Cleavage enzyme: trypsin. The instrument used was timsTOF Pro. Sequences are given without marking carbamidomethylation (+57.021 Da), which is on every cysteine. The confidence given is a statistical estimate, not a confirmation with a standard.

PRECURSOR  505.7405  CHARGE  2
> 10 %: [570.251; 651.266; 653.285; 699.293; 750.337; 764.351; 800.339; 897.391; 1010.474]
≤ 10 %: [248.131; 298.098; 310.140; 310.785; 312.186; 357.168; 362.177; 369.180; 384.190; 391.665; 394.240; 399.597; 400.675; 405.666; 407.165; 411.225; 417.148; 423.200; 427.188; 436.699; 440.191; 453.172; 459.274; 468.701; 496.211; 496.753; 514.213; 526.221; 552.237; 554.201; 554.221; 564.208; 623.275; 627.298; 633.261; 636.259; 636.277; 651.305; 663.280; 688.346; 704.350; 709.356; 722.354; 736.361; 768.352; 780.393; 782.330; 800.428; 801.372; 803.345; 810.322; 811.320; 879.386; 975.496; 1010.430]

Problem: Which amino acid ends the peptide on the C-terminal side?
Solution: Glutamate (E).

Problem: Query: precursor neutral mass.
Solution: It is 1009.466 Da, since (m/z − 1.00728) × 2 gives that value.

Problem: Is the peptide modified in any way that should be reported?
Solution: No, none to report.

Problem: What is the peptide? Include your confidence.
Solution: LPTEGEHVE, 0.99

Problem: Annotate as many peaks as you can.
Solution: 384.190 y3 | 391.665 y7-H2O^2 | 400.675 y7^2 | 423.200 GEHV internal | 440.191 y8-H2O^2 | 453.172 EGEH internal | 514.213 PTEGE internal | 552.237 y5-H2O | 570.251 y5 | 627.298 b6 | 699.293 y6 | 736.361 a7 | 764.351 b7 | 782.330 y7-H2O | 800.339 y7 | 879.386 y8-H2O | 897.391 y8 | 1010.474 p

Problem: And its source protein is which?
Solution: Magnesium and cobalt efflux protein corC-like protein (CCNA_00369, A0A0H3C5Q3), residues 396 to 404.

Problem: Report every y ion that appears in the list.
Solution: y3, y5, y6, y7 and y8.

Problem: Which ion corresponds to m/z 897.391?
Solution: The peak at m/z 897.391 is y8: the last 8 residues (PTEGEHVE), charge 1+.

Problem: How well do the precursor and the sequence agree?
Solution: The error is -5.1 ppm relative to the theoretical m/z of 505.7431.